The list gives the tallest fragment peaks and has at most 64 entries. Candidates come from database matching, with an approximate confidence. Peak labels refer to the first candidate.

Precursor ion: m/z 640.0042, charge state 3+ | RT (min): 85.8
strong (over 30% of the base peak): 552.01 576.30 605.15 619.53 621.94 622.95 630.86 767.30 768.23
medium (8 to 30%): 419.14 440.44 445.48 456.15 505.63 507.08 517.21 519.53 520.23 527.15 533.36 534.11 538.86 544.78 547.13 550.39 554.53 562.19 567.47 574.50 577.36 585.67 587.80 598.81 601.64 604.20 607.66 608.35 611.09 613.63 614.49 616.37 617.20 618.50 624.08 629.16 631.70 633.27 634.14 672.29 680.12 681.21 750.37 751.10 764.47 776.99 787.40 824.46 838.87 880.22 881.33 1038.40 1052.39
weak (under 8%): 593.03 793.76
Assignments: 419.14 -> y3, 456.15 -> b4, 533.36 -> y4, 576.30 -> b10^2, 593.03 -> b5, 613.63 -> y10^2, 619.53 -> b11^2, 634.14 -> precursor-18^3, 680.12 -> y5, 681.21 -> y5 M+1, 750.37 -> b13^2 or y6-17, 767.30 -> y6, 768.23 -> y6 M+1, 880.22 -> y7, 1038.40 -> b9
Ranking:
#1 (+57.02)-VSVIHVTNMISFNFPR, very likely, 85%
#2 anything else, long shot, 15%
Calculated mass: 1916.9931 Da | Precursor mass error: -1.2 ppm | Bonds covered: 8 of 15 | Observed mass: 1916.991 Da

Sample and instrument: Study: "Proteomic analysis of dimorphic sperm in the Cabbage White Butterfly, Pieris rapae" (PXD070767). Organism of origin: Pieris rapae rapae. Conditions of this sample: health: wild-caught adult male. The digesting enzyme was trypsin. The peptide ions were fragmented by CID; the mass spectrometer was Orbitrap Fusion Lumos. Fragments were measured at unit resolution, so match them within 0.5 m/z.